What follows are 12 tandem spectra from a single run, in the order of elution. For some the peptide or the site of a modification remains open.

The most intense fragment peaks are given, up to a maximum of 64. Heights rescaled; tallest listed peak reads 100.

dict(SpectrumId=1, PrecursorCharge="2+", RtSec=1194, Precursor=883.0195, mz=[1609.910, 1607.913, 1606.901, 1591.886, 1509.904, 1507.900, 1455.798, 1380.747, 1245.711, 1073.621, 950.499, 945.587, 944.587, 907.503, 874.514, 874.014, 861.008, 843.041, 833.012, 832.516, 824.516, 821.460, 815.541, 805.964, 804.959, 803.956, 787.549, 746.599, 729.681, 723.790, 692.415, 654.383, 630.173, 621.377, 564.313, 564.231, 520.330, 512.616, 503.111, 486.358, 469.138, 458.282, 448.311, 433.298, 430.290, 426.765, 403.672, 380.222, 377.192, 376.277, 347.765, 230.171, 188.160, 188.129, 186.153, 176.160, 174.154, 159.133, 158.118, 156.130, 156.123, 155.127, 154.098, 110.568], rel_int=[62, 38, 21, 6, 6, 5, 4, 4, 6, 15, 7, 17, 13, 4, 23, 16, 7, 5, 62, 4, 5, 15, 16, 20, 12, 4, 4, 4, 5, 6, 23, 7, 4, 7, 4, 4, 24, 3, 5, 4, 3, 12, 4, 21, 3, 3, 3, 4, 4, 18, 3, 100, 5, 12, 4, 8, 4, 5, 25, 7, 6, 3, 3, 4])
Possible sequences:
* [TMT6plex]-K[Succinyl]K[TMT6plex]EEATSGK[TMT6plex] (90%)
Modifications: a TMT 6/10/11-plex tag on the N-terminus, succinylation on K1, a TMT 6/10/11-plex tag on K2 and a TMT 6/10/11-plex tag on K9 | Error: +0.4 ppm
Fragment matches: 376.277 y1+ | 433.298 y2+ | 520.330 y3+ | 621.377 y4+ | 692.415 y5+ | 821.460 y6+ | 950.499 y7+ | 654.383 y8++ | 458.282 b1+ | 815.541 b2+ | 944.587 b3+ | 1073.621 b4+ | 1245.711 b6+ | 430.290 a1+ | 787.549 a2+ | 874.014 parent-H2O++ | 874.514 parent-NH3++ | 230.171 intact tag

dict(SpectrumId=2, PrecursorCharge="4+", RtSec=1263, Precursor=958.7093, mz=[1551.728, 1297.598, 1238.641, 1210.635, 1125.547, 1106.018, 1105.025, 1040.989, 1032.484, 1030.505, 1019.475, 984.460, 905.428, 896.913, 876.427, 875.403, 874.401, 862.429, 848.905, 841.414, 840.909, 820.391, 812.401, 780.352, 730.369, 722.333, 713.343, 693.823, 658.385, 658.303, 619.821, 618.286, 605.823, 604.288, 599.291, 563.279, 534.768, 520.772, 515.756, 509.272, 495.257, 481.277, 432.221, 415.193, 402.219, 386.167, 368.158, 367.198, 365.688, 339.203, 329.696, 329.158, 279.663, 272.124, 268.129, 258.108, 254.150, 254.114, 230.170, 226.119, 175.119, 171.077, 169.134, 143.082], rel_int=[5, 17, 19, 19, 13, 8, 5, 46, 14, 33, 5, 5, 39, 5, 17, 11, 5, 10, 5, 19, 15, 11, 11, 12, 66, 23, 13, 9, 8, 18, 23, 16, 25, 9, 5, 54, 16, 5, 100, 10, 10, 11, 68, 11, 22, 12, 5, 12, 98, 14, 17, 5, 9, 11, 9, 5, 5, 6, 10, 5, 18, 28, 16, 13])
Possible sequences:
* [TMT6plex]-GDRGDP[Oxidation]GPAGLP[Oxidation]GSQGAP[Oxidation]GTP[Oxidation]GPVGAP[Oxidation]GDAGQRGEP[Oxidation]GSR (65%)
Fragment matches: 175.119 y1+ | 432.221 y4+ | 618.286 y6+ | 1030.505 y10+ | 515.756 y10++ | 658.303 y13++ | 693.823 y14++ | 722.333 y15++ | 820.391 y17++ | 848.905 y18++ | 905.428 y19++ | 984.460 y21++ | 1040.989 y22++ | 1105.025 y24++ | 1297.598 y28++ | 1551.728 y34++ | 402.219 b2+ | 279.663 b3++ | 730.369 b5+ | 365.688 b5++ | 534.768 b9++ | 1125.547 b10+ | 563.279 b10++ | 1238.641 b11+ | 619.821 b11++ | 812.401 b15++ | 840.909 b16++ | 876.427 b17++ | 415.193 y4-NH3+ | 896.913 y19-NH3++ | 713.343 b5-NH3+ | 1210.635 a11+ | 143.082 internal P[Oxidation]G-CO | 171.077 internal P[Oxidation]G | 226.119 internal GPA | 254.114 internal P[Oxidation]GT-H2O | 254.150 internal GPV | 258.108 internal P[Oxidation]GS | 268.129 internal P[Oxidation]GP | 272.124 internal P[Oxidation]GT | 329.158 internal DRG | 339.203 internal PAGL | 367.198 internal P[Oxidation]GPV | 386.167 internal P[Oxidation]GSQ | 495.257 internal P[Oxidation]GPVGA | 509.272 internal P[Oxidation]GPAGL | 230.170 intact tag | 841.414 b16++ M+1

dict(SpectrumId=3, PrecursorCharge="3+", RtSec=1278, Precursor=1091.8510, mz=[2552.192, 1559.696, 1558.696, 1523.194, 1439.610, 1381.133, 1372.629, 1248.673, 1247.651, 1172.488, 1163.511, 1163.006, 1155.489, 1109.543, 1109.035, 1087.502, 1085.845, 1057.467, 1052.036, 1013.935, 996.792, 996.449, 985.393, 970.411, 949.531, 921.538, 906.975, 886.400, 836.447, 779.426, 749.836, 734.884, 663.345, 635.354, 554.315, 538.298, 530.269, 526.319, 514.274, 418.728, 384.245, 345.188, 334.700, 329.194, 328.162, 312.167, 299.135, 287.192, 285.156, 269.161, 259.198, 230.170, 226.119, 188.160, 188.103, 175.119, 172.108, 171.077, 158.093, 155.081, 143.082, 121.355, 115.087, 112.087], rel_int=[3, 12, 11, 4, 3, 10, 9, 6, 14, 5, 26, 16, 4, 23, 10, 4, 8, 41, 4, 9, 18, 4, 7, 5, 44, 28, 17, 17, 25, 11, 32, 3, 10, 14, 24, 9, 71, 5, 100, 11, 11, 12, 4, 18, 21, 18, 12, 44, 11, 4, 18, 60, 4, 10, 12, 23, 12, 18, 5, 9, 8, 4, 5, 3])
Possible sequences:
* [TMT6plex]-GPP[Oxidation]GPQGLP[Oxidation]GQP[Oxidation]GTAGEP[Oxidation]GRDGNPGSDGQP[Oxidation]GR (25%)
* [TMT6plex]-GPP[Oxidation]GPQGLP[Oxidation]GQP[Oxidation]GTAGEP[Oxidation]GRDGNP[Oxidation]GSDGQPGR (10%)
The fragments leave the site open.
Fragment matches for the first candidate: 175.119 y1+ | 345.188 y3+ | 530.269 y5+ | 886.400 y9+ | 1057.467 y11+ | 1172.488 y12+ | 749.836 y15++ | 1163.006 y24++ | 996.449 y31+++ | 287.192 b1+ | 384.245 b2+ | 554.315 b4+ | 779.426 b6+ | 836.447 b7+ | 949.531 b8+ | 1247.651 b11+ | 1109.035 b21++ | 1372.629 b27++ | 158.093 y1-NH3+ | 328.162 y3-NH3+ | 259.198 a1+ | 526.319 a4+ | 921.538 a8+ | 1085.845 parent-H2O+++ | 143.082 internal P[Oxidation]G-CO | 155.081 internal GP | 171.077 internal P[Oxidation]G | 226.119 internal PQ | 299.135 internal P[Oxidation]GQ | 112.087 imm. R-NH3 | 230.170 intact tag | 1109.543 b21++ M+1 | 1163.511 y24++ M+1

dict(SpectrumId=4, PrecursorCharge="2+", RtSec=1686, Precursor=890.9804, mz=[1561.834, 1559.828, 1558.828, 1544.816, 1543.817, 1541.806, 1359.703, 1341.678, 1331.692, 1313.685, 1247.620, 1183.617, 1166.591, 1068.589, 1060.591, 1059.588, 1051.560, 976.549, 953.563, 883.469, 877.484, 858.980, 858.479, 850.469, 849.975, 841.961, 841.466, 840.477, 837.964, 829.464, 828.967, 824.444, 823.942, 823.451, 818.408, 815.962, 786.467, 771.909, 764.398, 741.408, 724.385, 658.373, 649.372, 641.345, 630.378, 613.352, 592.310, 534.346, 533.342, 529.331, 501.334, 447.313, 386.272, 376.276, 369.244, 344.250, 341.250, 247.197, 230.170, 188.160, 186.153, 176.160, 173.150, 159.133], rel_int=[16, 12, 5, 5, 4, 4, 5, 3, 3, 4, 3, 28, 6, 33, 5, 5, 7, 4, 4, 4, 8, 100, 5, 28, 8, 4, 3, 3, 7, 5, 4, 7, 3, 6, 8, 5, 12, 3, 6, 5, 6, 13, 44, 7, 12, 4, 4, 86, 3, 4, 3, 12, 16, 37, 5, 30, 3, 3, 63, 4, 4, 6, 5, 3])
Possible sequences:
* [TMT6plex]-RE[Methyl]EM[Oxidation]VLDDSAK[TMT6plex] (80%)
* [TMT6plex]-REE[Methyl]M[Oxidation]VLDDSAK[TMT6plex] (5%)
The fragments leave the site open.
From protein: Sarcoplasmic/endoplasmic reticulum calcium ATPase 1 (Atp2a1, Q8R429) | Protein positions: 573-583
Fragment matches for the first candidate: 376.276 y1+ | 447.313 y2+ | 534.346 y3+ | 649.372 y4+ | 764.398 y5+ | 877.484 y6+ | 976.549 y7+ | 386.272 b1+ | 529.331 b2+ | 658.373 b3+ | 1247.620 b8+ | 1059.588 y8-CH4SO+ | 1331.692 y10-CH4SO+ | 641.345 b3-NH3+ | 741.408 b4-CH4SO+ | 840.477 b5-CH4SO+ | 953.563 b6-CH4SO+ | 1068.589 b7-CH4SO+ | 1183.617 b8-CH4SO+ | 1341.678 b10-CH4SO+ | 501.334 a2+ | 630.378 a3+ | 858.980 parent-CH4SO++ | 230.170 intact tag | 1060.591 y8-CH4SO+ M+1

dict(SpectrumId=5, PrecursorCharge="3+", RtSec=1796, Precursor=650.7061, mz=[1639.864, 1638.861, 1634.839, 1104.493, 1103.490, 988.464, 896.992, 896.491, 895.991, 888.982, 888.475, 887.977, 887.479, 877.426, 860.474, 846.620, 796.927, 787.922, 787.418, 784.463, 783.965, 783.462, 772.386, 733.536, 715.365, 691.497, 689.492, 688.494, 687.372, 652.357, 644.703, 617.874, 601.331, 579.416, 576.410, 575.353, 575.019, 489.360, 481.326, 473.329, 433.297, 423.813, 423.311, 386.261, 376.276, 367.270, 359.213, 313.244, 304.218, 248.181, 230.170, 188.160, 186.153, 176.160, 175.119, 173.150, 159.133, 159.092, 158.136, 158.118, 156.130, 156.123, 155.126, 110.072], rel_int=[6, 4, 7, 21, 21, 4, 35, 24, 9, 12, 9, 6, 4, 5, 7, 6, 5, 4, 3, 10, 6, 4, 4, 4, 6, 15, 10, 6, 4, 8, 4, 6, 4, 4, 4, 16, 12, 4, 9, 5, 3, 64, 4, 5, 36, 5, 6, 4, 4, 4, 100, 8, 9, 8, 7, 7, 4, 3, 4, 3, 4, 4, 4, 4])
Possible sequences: not identified

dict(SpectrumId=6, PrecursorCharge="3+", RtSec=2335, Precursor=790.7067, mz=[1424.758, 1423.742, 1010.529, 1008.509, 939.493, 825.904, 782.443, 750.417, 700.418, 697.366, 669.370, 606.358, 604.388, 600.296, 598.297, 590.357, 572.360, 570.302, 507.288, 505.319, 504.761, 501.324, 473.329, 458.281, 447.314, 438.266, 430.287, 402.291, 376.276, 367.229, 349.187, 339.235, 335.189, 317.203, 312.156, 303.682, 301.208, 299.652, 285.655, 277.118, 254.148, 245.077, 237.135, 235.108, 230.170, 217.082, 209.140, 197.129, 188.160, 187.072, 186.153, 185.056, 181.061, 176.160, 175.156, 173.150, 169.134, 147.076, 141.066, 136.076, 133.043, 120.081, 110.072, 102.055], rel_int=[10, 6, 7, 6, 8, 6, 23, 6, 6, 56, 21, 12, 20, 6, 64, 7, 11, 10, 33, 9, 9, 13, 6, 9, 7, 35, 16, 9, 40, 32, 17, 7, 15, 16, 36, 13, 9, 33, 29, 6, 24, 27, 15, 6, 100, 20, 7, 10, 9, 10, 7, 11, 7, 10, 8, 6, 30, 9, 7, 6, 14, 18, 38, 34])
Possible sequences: unassigned

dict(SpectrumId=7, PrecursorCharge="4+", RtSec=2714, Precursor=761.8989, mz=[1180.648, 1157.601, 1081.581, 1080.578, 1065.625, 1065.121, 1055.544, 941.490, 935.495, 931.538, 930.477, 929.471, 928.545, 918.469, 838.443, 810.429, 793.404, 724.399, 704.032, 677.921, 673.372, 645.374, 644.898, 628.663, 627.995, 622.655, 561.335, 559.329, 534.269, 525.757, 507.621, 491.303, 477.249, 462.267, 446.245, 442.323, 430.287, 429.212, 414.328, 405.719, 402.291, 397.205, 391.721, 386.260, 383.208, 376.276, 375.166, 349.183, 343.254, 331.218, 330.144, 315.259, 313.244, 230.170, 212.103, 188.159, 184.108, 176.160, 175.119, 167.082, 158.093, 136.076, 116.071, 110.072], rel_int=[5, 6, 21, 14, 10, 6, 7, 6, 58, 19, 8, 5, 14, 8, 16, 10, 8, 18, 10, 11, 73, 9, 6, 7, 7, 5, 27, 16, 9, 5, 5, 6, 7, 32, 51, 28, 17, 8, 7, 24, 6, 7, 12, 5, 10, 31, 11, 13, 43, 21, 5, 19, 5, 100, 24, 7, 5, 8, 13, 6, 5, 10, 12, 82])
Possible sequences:
* [TMT6plex]-TDLNHE[Methyl]NLK[TMT6plex]GGDDLDPNYVLSSR (90%)
Modifications: a TMT 6/10/11-plex tag on the N-terminus, methylation on E6 and a TMT 6/10/11-plex tag on K9 | Error: +1.6 ppm | From protein: Creatine kinase M-type (Ckm, P07310) | Protein positions: 108-130
Fragment matches: 175.119 y1+ | 349.183 y3+ | 462.267 y4+ | 561.335 y5+ | 724.399 y6+ | 838.443 y7+ | 935.495 y8+ | 331.218 b1+ | 446.245 b2+ | 559.329 b3+ | 673.372 b4+ | 810.429 b5+ | 405.719 b5++ | 477.249 b6++ | 534.269 b7++ | 941.490 b13++ | 627.995 b13+++ | 1055.544 b15++ | 704.032 b15+++ | 158.093 y1-NH3+ | 918.469 y8-NH3+ | 793.404 b5-NH3+ | 397.205 b5-NH3++ | 645.374 a4+ | 184.108 internal PN-CO | 212.103 internal PN | 375.166 internal PNY | 110.072 imm. H | 136.076 imm. Y | 230.170 intact tag

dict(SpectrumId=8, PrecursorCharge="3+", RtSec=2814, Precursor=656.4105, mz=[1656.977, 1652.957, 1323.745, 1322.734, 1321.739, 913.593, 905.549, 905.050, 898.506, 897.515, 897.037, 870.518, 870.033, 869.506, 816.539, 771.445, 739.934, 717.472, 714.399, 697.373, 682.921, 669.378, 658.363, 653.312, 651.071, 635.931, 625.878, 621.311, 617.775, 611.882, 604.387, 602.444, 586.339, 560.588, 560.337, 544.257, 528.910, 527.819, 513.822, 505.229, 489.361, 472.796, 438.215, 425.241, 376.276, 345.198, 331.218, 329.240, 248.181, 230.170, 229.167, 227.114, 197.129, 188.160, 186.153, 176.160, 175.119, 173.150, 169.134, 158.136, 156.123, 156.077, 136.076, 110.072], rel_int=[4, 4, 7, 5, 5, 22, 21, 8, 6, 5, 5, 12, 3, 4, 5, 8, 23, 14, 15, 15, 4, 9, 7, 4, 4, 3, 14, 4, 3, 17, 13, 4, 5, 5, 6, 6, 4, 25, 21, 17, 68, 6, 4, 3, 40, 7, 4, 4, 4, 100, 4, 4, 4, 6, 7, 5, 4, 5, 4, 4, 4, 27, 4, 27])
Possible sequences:
* [TMT6plex]-ED[Dehydrated]LQK[TMT6plex]PVLDLK[TMT6plex] (75%)
* [TMT6plex]-E[Dehydrated]DLQK[TMT6plex]PVLDLK[TMT6plex] (15%)
The fragments leave the site open.
From protein: Titin (Ttn, A2ASS6) | Protein positions: 19985-19995
Fragment matches for the first candidate: 376.276 y1+ | 489.361 y2+ | 604.387 y3+ | 717.472 y4+ | 816.539 y5+ | 913.593 y6+ | 635.931 y7++ | 697.373 b4+ | 527.819 b5++ | 625.878 b7++ | 739.934 b9++ | 438.215 b2-H2O+ | 331.218 a1+ | 669.378 a4+ | 425.241 internal PVLD | 230.170 intact tag

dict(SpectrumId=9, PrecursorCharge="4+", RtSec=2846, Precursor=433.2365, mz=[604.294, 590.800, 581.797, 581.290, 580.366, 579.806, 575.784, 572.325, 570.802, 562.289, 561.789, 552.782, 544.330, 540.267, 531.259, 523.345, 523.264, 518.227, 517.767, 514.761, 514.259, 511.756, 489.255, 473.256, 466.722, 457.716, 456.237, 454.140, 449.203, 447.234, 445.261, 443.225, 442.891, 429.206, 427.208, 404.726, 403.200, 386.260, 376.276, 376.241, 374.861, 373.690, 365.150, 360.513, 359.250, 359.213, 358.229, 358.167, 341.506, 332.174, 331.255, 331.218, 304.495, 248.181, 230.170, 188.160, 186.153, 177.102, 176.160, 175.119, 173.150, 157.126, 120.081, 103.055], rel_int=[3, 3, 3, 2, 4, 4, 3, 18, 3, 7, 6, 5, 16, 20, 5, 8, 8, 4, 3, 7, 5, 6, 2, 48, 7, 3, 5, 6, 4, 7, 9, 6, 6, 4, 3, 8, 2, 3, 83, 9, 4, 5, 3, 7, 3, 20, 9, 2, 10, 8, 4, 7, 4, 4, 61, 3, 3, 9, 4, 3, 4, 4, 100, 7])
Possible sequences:
* [TMT6plex]-ENVLIGEGAGFK[TMT6plex] and a calcium ion in place of two protons (+37.947 Da), position not fixed by the fragments (90%)
From protein: Medium-chain specific acyl-CoA dehydrogenase, mitochondrial (Acadm, P45952) | Protein positions: 260-271
Fragment matches: 376.276 y1+ | 523.345 y2+ | 580.366 y3+ | 466.722 y7++ | 523.264 y8++ | 579.806 y9++ | 359.213 b1+ | 473.256 b2+ | 572.325 b3+ | 359.250 y1-NH3+ | 429.206 y6-H2O++ | 457.716 y7-H2O++ | 514.259 y8-H2O++ | 570.802 y9-H2O++ | 331.218 a1+ | 445.261 a2+ | 544.330 a3+ | 120.081 imm. F | 230.170 intact tag | 514.761 y8-H2O++ M+1

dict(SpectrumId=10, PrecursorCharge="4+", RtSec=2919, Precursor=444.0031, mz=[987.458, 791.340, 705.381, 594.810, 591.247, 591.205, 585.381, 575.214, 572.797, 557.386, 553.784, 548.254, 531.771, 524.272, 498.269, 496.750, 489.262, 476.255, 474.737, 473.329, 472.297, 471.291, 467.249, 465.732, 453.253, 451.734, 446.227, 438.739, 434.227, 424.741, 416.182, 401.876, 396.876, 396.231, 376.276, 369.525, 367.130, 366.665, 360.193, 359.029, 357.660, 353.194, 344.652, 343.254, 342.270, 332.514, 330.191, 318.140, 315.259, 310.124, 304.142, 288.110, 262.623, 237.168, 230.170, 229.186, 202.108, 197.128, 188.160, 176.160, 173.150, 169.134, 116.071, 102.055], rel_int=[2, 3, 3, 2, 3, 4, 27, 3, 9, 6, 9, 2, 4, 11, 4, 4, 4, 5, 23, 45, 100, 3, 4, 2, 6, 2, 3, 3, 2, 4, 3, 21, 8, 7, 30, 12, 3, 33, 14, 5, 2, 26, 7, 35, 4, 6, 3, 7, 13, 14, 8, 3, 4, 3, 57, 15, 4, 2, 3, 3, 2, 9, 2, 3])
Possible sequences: none found

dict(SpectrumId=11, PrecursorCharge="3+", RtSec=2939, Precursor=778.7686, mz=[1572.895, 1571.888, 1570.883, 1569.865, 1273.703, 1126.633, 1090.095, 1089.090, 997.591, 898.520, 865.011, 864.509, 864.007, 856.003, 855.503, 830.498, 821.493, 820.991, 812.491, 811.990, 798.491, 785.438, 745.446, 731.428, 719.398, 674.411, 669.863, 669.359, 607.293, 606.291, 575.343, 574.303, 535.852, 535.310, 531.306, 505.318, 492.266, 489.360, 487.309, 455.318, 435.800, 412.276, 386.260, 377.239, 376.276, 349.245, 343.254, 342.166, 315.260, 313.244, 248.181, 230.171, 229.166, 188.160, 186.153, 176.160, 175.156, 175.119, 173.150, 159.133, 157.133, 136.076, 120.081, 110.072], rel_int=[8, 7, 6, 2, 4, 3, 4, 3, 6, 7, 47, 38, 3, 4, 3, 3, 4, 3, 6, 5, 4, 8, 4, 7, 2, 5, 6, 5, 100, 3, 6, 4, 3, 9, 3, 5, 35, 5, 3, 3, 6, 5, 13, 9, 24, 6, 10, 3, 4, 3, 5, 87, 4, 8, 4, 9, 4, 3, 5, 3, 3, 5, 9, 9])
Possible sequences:
* [TMT6plex]-FDDPK[TMT6plex]FEVID[Dehydrated]K[TMT6plex]PQS (75%)
* [TMT6plex]-FDDPK[TMT6plex]FEVIDK[TMT6plex]PQS[Dehydrated] (10%)
The fragments leave the site open.
From protein: ATP synthase peripheral stalk subunit F6, mitochondrial (Atp5pf, P97450) | Protein positions: 95-108
Fragment matches for the first candidate: 785.438 y5+ | 898.520 y6+ | 997.591 y7+ | 1126.633 y8+ | 1273.703 y9+ | 864.509 y11++ | 377.239 b1+ | 492.266 b2+ | 607.293 b3+ | 531.306 b5++ | 669.359 b7++ | 855.503 y11-H2O++ | 856.003 y11-NH3++ | 349.245 a1+ | 731.428 internal PK[TMT6plex]FE | 830.498 internal PK[TMT6plex]FEV | 120.081 imm. F | 230.171 intact tag | 669.863 b7++ M+1 | 865.011 y11++ M+1

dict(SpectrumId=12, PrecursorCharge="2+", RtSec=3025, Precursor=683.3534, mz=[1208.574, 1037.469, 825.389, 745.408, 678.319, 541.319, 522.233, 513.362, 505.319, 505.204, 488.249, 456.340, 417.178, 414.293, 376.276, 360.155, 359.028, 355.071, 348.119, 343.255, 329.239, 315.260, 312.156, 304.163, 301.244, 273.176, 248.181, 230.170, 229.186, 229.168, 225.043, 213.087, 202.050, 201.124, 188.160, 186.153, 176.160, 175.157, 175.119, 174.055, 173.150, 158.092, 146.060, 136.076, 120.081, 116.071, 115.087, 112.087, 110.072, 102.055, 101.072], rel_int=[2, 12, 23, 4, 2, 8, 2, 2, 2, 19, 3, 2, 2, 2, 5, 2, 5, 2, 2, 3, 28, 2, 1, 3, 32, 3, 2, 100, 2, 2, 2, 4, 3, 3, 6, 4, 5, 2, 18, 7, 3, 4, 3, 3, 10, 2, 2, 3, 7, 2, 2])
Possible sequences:
* [TMT6plex]-VPDFGVW[Dioxidation]ER (90%)
Modifications: a TMT 6/10/11-plex tag on the N-terminus and dioxidation on W7 | Error: -0.4 ppm | From protein: Phosphorylase b kinase regulatory subunit beta (Phkb, Q7TSH2) | Protein positions: 207-215
Fragment matches: 175.119 y1+ | 304.163 y2+ | 522.233 y3+ | 678.319 y5+ | 825.389 y6+ | 1037.469 y8+ | 329.239 b1+ | 541.319 b3+ | 745.408 b5+ | 158.092 y1-NH3+ | 505.204 y3-NH3+ | 301.244 a1+ | 213.087 internal PD | 348.119 internal W[Dioxidation]E | 360.155 internal PDF | 417.178 internal PDFG | 102.055 imm. E | 112.087 imm. R-NH3 | 120.081 imm. F | 230.170 intact tag

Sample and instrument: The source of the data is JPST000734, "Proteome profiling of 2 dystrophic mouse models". Material from Mus musculus was analysed. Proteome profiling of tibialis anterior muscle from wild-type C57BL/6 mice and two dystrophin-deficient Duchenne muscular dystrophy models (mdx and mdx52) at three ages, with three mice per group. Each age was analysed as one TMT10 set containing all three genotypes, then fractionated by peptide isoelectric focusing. Cleaved with trypsin. The instrument in this experiment was Q Exactive; ions were fragmented by HCD.